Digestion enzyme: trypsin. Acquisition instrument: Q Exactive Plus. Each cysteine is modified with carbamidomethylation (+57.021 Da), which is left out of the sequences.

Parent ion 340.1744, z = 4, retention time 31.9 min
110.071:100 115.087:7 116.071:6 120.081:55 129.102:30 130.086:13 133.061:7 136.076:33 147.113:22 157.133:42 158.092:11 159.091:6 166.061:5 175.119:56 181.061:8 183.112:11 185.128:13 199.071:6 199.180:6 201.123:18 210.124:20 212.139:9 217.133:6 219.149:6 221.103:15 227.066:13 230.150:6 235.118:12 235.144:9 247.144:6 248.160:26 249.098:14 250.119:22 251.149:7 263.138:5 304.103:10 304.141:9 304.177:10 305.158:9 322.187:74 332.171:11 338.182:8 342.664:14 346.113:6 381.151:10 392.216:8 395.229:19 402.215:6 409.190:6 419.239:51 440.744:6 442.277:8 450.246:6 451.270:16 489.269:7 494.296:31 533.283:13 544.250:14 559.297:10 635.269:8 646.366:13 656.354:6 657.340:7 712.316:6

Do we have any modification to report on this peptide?
Negative.

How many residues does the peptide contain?
It contains 11 residues.

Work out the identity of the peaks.
110.071 imm H
120.081 imm F
158.092 y1-NH3
175.119 y1
210.124 y3^2
227.066 b2-NH3
235.118 int HP
251.149 int HL
304.177 y2-H2O
305.158 y2-NH3
322.187 y2
332.171 int HPP
381.151 b3
392.216 y6^2
402.215 y3-NH3
419.239 y3
440.744 y7^2
489.269 y8^2
533.283 y4
559.297 int PPHLN
646.366 y5
656.354 int PPHLNP
712.316 b6

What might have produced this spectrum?
DQHPPHLNPFR
ID confidence: high, 99%
Alternatives: nothing close

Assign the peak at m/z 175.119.
The peak at m/z 175.119 is y1: the last residue (R), charge 1+.